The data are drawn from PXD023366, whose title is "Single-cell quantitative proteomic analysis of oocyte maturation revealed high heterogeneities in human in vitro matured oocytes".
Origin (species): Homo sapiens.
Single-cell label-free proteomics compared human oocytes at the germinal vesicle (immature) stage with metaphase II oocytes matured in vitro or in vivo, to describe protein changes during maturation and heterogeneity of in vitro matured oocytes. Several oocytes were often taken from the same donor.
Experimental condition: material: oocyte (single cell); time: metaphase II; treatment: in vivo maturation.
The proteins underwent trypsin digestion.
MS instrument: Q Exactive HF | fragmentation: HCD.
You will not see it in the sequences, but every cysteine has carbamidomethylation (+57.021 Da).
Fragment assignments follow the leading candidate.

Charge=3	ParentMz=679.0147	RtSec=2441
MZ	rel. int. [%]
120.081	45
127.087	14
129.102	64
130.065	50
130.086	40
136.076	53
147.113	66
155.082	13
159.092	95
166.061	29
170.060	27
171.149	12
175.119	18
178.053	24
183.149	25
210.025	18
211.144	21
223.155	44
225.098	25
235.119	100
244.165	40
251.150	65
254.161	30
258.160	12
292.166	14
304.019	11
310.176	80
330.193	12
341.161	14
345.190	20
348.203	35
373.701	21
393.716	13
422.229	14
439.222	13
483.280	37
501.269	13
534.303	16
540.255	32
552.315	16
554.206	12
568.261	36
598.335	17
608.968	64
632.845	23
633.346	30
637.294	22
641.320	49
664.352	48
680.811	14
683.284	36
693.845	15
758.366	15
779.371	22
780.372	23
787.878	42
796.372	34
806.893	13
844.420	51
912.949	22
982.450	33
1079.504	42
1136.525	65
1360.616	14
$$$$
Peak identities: 147.113 = y1 | 310.176 = y2 | 439.222 = y3 | 568.261 = y4 | 683.284 = y5 | 796.372 = y6 | 982.450 = y7 | 1079.504 = y8 | 540.255 = y8++ | 1136.525 = y9 | 637.294 = y10++ | 1360.616 = y11 | 680.811 = y11++ | 787.878 = y13++ | 844.420 = y14++ | 912.949 = y15++ | 608.968 = y15+++ | 641.320 = y16+++ | 211.144 = b2 | 348.203 = b3 | 129.102 = y1-H2O | 130.086 = y1-NH3 | 292.166 = y2-H2O | 779.371 = y13-NH3++ | 330.193 = b3-H2O | 183.149 = a2 | 127.087 = int GP-CO | 155.082 = int GP | 223.155 = int HL-CO | 225.098 = int SH | 235.119 = int PH | 251.150 = int HL | 341.161 = int GPW | 136.076 = immonium Y | 159.092 = immonium W
Assignment: IPHLTISHGPWIDEEYK
Assignment confidence: confident, 99%
Next best: none found
Error: +0.6 ppm
Intensity explained: 67%
Organism: Homo sapiens
Measured neutral mass: 2034.022 Da
Order taken from the database: T5-I6